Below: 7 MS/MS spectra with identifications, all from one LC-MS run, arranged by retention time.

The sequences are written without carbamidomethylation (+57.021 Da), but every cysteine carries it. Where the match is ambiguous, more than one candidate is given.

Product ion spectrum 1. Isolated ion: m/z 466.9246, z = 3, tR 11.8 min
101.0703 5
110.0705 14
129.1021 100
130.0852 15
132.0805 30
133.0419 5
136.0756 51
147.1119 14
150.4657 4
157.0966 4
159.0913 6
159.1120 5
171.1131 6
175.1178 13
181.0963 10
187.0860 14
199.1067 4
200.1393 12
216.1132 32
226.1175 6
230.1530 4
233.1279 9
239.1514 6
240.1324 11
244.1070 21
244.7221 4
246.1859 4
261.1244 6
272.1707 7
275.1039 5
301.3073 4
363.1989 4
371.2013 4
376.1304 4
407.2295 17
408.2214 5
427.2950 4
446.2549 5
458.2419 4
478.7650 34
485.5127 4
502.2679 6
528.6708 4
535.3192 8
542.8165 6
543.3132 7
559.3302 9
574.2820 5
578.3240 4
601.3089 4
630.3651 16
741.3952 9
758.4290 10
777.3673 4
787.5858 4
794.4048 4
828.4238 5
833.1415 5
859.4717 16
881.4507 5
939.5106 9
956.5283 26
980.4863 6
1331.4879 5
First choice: GWAKPTQAQRQK 99%
Matched intensity: 49%
Bonds covered: 8 of 11
Assigned peaks:
101.0703 → Q immonium
129.1021 → y1-H2O
130.0852 → y1-NH3
147.1119 → y1
159.0913 → W immonium
216.1132 → a2
244.1070 → b2
371.2013 → y6-NH3^2
478.7650 → y8^2
542.8165 → y9^2
543.3132 → y9^2 iso1
559.3302 → y4
578.3240 → y10^2
630.3651 → y5
741.3952 → y6-NH3
758.4290 → y6
859.4717 → y7
939.5106 → y8-NH3
956.5283 → y8

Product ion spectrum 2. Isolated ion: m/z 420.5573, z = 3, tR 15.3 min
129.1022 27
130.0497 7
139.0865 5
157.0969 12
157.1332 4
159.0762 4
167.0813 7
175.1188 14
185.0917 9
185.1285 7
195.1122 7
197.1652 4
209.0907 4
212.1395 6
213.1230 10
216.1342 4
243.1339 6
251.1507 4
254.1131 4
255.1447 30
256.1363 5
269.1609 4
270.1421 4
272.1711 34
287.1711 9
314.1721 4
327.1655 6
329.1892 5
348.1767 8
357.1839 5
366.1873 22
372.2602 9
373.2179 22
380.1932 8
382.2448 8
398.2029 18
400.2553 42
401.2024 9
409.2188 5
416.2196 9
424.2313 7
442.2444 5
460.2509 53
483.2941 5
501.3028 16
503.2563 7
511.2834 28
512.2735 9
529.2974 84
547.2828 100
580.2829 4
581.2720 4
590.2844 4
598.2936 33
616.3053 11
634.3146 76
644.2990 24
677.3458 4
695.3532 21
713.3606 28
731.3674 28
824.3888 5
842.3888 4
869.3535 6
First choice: KSALEPSSSTPR 99%
Matched intensity: 72%
Bonds covered: 10 of 11
Assigned peaks:
157.0969 → int PS-CO
157.1332 → int AL-CO
159.0762 → int SA
167.0813 → int PS-H2O
175.1188 → y1
185.0917 → int PS
185.1285 → int AL
216.1342 → b2
243.1339 → int LE
255.1447 → y2-NH3
269.1609 → b3-H2O
270.1421 → b3-NH3
272.1711 → y2
287.1711 → b3
314.1721 → int ALE
357.1839 → y7-H2O^2
366.1873 → y7^2
372.2602 → a4
373.2179 → y3
382.2448 → b4-H2O
400.2553 → b4
401.2024 → int SALE
442.2444 → y4-H2O
460.2509 → y4
501.3028 → a5
511.2834 → b5-H2O
512.2735 → b5-NH3
529.2974 → b5
547.2828 → y5
616.3053 → y6-H2O
634.3146 → y6
713.3606 → y7-H2O
731.3674 → y7

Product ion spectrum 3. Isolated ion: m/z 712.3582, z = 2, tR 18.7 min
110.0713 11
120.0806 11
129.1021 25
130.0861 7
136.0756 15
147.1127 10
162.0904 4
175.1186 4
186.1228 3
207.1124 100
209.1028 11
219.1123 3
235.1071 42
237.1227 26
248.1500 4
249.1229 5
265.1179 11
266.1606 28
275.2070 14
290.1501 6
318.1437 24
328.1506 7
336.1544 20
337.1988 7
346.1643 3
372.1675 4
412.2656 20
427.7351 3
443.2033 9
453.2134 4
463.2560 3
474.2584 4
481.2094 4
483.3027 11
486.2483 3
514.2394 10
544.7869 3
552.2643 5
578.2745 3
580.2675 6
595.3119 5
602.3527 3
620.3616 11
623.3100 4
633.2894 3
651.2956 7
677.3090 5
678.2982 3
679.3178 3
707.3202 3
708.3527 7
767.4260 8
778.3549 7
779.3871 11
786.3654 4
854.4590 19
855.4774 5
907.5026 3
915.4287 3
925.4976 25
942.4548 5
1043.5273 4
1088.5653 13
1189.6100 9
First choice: SFTYASFHAHKK 99%
Matched intensity: 79%
Bonds covered: 10 of 11
Assigned peaks:
110.0713 → H immonium
120.0806 → F immonium
129.1021 → y1-H2O
130.0861 → y1-NH3
136.0756 → Y immonium
147.1127 → y1
207.1124 → a2
209.1028 → int HA
235.1071 → b2
237.1227 → int TY-CO
249.1229 → int FT
265.1179 → int TY
266.1606 → int HK
275.2070 → y2
318.1437 → b3-H2O
336.1544 → b3
337.1988 → int AHK
346.1643 → int HAH
372.1675 → int SFH
412.2656 → y3
427.7351 → y7^2
443.2033 → int ASFH
463.2560 → y8^2
474.2584 → int HAHK
481.2094 → b4-H2O
483.3027 → y4
544.7869 → y9^2
595.3119 → y10^2
620.3616 → y5
767.4260 → y6
854.4590 → y7
925.4976 → y8
1088.5653 → y9
1189.6100 → y10

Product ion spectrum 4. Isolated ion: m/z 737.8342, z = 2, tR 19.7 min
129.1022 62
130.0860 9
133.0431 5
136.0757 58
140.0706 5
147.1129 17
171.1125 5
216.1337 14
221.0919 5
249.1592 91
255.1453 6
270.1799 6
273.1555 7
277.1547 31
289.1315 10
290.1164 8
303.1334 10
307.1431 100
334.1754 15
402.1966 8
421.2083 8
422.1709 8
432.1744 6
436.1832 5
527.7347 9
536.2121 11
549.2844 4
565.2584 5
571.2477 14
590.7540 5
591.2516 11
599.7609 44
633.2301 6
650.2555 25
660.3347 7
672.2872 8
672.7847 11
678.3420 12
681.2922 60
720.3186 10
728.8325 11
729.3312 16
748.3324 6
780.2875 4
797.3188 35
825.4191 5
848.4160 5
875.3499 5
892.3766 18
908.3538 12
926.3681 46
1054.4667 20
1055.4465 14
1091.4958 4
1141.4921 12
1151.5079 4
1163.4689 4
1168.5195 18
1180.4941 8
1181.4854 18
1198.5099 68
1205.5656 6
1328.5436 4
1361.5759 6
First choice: LYGSKEFNNDCK 99%
Matched intensity: 89%
Bonds covered: 11 of 11
Assigned peaks:
129.1022 → y1-H2O
130.0860 → y1-NH3
133.0431 → C(cam) immonium
136.0757 → Y immonium
147.1129 → y1
216.1337 → int SK
221.0919 → int YG
249.1592 → a2
255.1453 → int GSK-H2O
273.1555 → int GSK
277.1547 → b2
289.1315 → y2-H2O
290.1164 → y2-NH3
307.1431 → y2
334.1754 → b3
402.1966 → int GSKE
421.2083 → b4
422.1709 → y3
527.7347 → y8^2
536.2121 → y4
571.2477 → y9^2
590.7540 → y10-H2O^2
591.2516 → y10-NH3^2
599.7609 → y10^2
633.2301 → y5-NH3
650.2555 → y5
660.3347 → b6-H2O
672.2872 → y11-H2O^2
672.7847 → y11-NH3^2
678.3420 → b6
681.2922 → y11^2
728.8325 → precursor-H2O^2
729.3312 → precursor-H2O^2 iso1
797.3188 → y6
825.4191 → b7
908.3538 → y7-H2O
926.3681 → y7
1054.4667 → y8
1141.4921 → y9
1151.5079 → b10-NH3
1168.5195 → b10
1180.4941 → y10-H2O
1181.4854 → y10-NH3
1198.5099 → y10
1328.5436 → b11
1361.5759 → y11

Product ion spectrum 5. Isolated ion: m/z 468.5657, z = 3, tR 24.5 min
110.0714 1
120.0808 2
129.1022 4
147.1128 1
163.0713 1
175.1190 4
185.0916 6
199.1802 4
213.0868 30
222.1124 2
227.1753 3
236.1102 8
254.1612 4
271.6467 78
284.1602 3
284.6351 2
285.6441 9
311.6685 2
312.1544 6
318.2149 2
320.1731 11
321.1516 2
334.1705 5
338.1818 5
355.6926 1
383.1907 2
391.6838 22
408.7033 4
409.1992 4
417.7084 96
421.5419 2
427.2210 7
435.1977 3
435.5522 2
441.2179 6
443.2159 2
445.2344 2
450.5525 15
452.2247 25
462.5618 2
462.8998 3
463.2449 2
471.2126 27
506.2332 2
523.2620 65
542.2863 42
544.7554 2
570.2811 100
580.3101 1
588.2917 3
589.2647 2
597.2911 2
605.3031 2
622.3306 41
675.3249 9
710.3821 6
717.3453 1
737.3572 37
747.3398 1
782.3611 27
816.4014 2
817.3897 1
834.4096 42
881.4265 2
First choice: PRCGVPDVANYR 99%
Matched intensity: 80%
Bonds covered: 9 of 11
Assigned peaks:
175.1190 → y1
185.0916 → int PD-CO
213.0868 → int PD
236.1102 → b4^2
254.1612 → b2
285.6441 → b5^2
311.6685 → y5^2
312.1544 → int VPD
320.1731 → y2-H2O
321.1516 → y2-NH3
334.1705 → b6^2
338.1818 → y2
383.1907 → int PDVA
391.6838 → b7^2
408.7033 → y7-H2O^2
409.1992 → y7-NH3^2
417.7084 → y7^2
435.1977 → y3-NH3
441.2179 → b8^2
443.2159 → a4
452.2247 → y3
462.5618 → precursor-H2O^3
471.2126 → b4
506.2332 → y4-NH3
523.2620 → y4
542.2863 → a5
570.2811 → b5
605.3031 → y5-NH3
622.3306 → y5
737.3572 → y6
782.3611 → b7
816.4014 → y7-H2O
817.3897 → y7-NH3
834.4096 → y7
881.4265 → b8

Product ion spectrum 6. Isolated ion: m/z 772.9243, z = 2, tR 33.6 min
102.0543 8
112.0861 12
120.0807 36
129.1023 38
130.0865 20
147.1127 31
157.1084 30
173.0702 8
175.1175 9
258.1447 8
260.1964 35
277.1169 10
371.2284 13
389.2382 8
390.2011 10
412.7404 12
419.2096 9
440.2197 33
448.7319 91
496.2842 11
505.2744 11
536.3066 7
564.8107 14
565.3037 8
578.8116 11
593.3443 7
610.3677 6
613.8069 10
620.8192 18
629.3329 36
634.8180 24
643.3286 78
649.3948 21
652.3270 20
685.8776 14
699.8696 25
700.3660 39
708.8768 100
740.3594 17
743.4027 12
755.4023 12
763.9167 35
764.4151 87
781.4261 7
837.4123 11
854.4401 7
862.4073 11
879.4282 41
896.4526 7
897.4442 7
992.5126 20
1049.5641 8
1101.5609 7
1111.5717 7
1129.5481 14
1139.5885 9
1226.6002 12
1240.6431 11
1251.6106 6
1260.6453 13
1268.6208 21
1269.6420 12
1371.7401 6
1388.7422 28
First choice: RPLEREDLFELK 99%
Matched intensity: 66%
Bonds covered: 8 of 11
Assigned peaks:
102.0543 → E immonium
112.0861 → R-NH3 immonium
120.0807 → F immonium
129.1023 → y1-H2O
130.0865 → y1-NH3
147.1127 → y1
260.1964 → y2
277.1169 → int FE
371.2284 → y3-H2O
389.2382 → y3
390.2011 → int LFE
440.2197 → b7-NH3^2
448.7319 → b7^2
496.2842 → b4
505.2744 → b8^2
536.3066 → y4
578.8116 → b9^2
634.8180 → b10-NH3^2
643.3286 → b10^2
649.3948 → y5
685.8776 → y11-H2O^2
699.8696 → b11^2
700.3660 → b11^2 iso1
740.3594 → int PLERED
763.9167 → precursor-H2O^2
764.4151 → y6
781.4261 → b6
879.4282 → b7-NH3
896.4526 → b7
992.5126 → b8-NH3
1049.5641 → y8
1139.5885 → b9-NH3
1268.6208 → b10-NH3
1388.7422 → y11

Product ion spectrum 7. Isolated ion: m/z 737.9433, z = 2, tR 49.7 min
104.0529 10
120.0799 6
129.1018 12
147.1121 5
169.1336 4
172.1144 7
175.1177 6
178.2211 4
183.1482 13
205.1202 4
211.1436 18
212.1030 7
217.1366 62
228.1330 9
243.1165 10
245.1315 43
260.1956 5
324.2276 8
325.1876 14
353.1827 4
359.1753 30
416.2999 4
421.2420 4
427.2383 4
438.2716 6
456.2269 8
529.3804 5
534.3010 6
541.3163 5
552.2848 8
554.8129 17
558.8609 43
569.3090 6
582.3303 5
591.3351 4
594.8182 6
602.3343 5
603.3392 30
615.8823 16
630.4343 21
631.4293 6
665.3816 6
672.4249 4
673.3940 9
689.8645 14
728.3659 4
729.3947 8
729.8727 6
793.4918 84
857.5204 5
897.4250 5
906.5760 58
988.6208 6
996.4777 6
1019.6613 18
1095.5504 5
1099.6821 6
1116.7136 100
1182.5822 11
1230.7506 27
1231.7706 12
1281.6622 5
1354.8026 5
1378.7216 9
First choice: MLNPLIYTLRIK 99%
Matched intensity: 73%
Bonds covered: 11 of 11
Assigned peaks:
104.0529 → M immonium
129.1018 → y1-H2O
147.1121 → y1
183.1482 → int PL-CO
211.1436 → int PL
212.1030 → int NP
217.1366 → a2
228.1330 → int LN
245.1315 → b2
260.1956 → y2
324.2276 → int PLI
325.1876 → int LNP
359.1753 → b3
416.2999 → y3
438.2716 → int LNPL
456.2269 → b4
529.3804 → y4
534.3010 → int YTLR
541.3163 → a5
552.2848 → b5-NH3
558.8609 → y9^2
569.3090 → b5
615.8823 → y10^2
630.4343 → y5
672.4249 → y11^2
793.4918 → y6
906.5760 → y7
1019.6613 → y8
1099.6821 → y9-NH3
1116.7136 → y9
1230.7506 → y10

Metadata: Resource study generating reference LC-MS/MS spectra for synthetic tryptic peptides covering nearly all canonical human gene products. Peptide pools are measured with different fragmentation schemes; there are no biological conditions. The sample: run type: standard. Fragmentation = HCD. Source: synthetic peptides.